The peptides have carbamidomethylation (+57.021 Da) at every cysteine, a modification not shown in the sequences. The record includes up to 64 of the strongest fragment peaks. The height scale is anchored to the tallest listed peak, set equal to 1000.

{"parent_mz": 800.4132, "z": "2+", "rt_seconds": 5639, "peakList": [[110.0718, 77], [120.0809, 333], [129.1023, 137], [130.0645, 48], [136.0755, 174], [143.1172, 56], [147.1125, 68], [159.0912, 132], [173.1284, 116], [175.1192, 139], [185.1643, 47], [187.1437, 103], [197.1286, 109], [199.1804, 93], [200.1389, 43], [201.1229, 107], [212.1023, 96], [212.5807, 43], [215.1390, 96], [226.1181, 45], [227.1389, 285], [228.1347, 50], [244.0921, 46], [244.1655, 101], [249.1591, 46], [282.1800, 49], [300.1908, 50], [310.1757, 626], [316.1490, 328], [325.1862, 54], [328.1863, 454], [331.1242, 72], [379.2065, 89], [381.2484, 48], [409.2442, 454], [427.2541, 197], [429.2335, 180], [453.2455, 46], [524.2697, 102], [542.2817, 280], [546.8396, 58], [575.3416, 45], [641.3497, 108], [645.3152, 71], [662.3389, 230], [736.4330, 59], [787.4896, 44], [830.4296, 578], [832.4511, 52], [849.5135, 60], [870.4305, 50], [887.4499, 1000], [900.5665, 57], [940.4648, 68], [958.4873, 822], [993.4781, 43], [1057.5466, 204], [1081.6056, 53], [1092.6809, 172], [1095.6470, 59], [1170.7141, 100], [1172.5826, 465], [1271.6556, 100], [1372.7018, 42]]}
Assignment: [+43.0058]-ALTVDVAGPAPWGFR
Confidence: very likely
Modified residues: carbamylation on the N-terminus; Precursor mass error: -5.4 ppm; Matched intensity: 54%; Protein's organism: Homo sapiens; Precursor neutral mass: 1598.812 Da
Peak annotations:
- 887.45: y8
- 958.49: y9
- 830.43: y7
- 1172.58: y11
- 120.08: immonium F
- 316.15: int TVD
- 662.34: y5
- 1057.55: y10
- 429.23: int LTVD
- 175.12: y1
- 159.09: immonium W
- 173.13: int TV-CO
- 197.13: int LT-H2O
- 201.12: int TV
- 187.14: int LT-CO
- 1271.66: y12
- 215.14: int LT
- 379.21: y3
- 645.32: y5-NH3
- 325.19: int VAGP
- 228.13: b2
- 870.43: y8-NH3
- 226.12: int AGP
- 200.14: a2
- 1372.70: y13

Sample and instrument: Sample: Homo sapiens. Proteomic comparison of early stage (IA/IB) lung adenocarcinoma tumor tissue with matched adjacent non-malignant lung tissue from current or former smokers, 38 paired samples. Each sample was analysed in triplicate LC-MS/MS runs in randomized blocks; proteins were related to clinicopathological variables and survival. Frozen tissue, N-glycan release, ethanol protein precipitation; urea denaturation, DTT/IAA, Lys-C/trypsin digestion, C18 desalting; nanoAcquity UHPLC with Q Exactive Plus, data-dependent acquisition (top 15), label-free, technical triplicates. Sample conditions: material: lung tissue; clinical group: adjacent non-malignant lung tissue; method: nanoLC-MS/MS, Q Exactive Plus, data-dependent, label-free. The peptides come from proteins digested with trypsin. Fragmentation: HCD.